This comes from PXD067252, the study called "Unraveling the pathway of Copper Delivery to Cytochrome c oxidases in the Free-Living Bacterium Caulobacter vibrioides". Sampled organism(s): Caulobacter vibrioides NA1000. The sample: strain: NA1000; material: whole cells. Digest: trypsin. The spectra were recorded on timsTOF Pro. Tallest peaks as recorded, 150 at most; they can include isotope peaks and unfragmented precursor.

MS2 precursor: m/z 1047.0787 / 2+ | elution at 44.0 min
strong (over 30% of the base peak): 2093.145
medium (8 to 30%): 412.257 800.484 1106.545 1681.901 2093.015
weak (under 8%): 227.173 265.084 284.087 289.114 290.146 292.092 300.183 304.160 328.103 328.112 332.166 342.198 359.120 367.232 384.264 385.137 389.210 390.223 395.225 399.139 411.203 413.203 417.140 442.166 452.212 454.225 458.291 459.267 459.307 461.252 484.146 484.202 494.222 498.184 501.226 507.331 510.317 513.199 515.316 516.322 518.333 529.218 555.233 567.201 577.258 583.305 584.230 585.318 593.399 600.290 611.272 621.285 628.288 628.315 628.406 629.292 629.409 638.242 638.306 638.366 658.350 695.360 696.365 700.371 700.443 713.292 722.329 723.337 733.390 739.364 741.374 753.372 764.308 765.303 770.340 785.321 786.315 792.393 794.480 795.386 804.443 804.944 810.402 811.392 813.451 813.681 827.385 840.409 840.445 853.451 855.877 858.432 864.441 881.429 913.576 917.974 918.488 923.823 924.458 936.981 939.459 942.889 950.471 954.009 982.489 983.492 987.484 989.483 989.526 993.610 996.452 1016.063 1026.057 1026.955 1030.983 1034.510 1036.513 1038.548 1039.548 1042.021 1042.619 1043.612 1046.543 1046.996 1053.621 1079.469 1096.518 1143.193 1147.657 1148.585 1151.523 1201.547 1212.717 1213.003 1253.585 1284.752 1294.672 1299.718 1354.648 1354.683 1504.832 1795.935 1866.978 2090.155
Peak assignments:
458.291  y4+
515.316  y5+
628.406  y6+
800.484  y8+
913.576  y9+
1042.619  y10+
1212.717  y12+
1681.901  y17+
1795.935  y18+
1866.978  y19+
227.173  b2+
412.257  b4+
739.364  b7+
810.402  b8+
881.429  b9+
395.225  b4-NH3+
722.329  b7-NH3+
792.393  b8-H2O+
1034.510  b11-NH3+
1038.548  prec-NH3++
2093.145  prec+
629.409  y6+ isotope
Suggested sequence: LLANPDDAAGLEITALGPTLK
Assignment confidence: 0.99
Molecular formula: C93H157N23O31
Intensity explained: 42%
Cleavages seen: 12 of 20
From protein: Urea carboxylase (CCNA_01905, A0A0H3C9E1)
Taxon: Caulobacter vibrioides
Precursor neutral mass: 2092.143 Da